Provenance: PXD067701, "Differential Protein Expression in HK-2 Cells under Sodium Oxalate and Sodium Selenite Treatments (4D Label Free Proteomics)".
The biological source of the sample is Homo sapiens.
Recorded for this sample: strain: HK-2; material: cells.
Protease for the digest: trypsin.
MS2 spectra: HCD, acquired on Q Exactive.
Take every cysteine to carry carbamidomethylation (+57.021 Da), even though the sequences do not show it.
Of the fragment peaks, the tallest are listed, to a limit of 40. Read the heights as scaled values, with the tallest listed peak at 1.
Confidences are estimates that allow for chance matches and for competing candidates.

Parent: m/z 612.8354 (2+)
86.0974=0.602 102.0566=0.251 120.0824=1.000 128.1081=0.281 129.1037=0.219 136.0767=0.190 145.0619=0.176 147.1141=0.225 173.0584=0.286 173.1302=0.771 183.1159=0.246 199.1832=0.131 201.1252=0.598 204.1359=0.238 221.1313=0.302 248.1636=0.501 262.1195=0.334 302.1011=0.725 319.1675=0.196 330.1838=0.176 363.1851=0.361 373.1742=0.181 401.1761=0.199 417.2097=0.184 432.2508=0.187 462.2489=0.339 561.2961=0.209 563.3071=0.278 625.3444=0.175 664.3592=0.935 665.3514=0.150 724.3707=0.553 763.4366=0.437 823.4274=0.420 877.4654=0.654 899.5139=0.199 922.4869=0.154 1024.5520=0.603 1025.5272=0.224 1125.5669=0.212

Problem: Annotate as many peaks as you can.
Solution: immonium F 120.08 | y1-H2O+ 129.10 | y1+ 147.11 | a2+ 173.13 | b2-H2O+ 183.12 | b2+ 201.13 | y2+ 248.16 | FN internal 262.12 | b3-H2O+ 330.18 | y3+ 363.19 | y4+ 462.25 | b5+ 561.30 | y5+ 563.31 | y6+ 664.36 | y8+ 877.47 | y10+ 1125.57

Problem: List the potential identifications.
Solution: VTFNVTTVDTK
How sure: 0.99

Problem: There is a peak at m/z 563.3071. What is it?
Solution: The ion y5+ accounts for m/z 563.3071: the last 5 residues (TVDTK), charge 1+.